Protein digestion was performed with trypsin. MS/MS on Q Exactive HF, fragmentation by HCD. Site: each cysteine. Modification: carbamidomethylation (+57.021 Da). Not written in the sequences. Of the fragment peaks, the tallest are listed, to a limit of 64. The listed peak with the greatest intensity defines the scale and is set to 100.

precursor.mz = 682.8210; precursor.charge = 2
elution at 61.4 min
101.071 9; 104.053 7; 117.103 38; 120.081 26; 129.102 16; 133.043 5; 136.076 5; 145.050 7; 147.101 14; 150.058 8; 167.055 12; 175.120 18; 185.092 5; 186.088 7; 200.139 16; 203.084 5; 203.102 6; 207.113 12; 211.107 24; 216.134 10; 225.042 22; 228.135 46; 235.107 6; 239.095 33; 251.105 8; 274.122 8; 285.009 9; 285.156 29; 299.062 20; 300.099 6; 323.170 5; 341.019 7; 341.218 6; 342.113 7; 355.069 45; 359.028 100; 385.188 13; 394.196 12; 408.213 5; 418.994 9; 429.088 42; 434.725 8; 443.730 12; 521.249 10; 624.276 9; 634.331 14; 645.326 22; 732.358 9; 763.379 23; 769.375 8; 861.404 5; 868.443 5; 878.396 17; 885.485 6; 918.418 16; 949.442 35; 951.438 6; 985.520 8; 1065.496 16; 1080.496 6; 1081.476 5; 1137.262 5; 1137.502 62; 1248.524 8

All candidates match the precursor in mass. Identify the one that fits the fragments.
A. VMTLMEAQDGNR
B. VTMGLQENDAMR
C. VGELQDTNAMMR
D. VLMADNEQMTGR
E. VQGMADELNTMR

E; VQGMADELNTMR. In terms of matched b and y ions, the counts are 1 for A, 1 for B, 1 for C, 1 for D and 10 for E.

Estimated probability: 99%
Annotation: 175.120 (y1+) | 521.249 (y4+) | 634.331 (y5+) | 763.379 (y6+) | 878.396 (y7+) | 949.442 (y8+) | 1080.496 (y9+) | 1137.502 (y10+) | 228.135 (b2+) | 285.156 (b3+) | 1248.524 (y11-NH3+) | 624.276 (y11-H2O++) | 211.107 (b2-NH3+) | 200.139 (a2+) | 101.071 (immonium Q) | 104.053 (immonium M)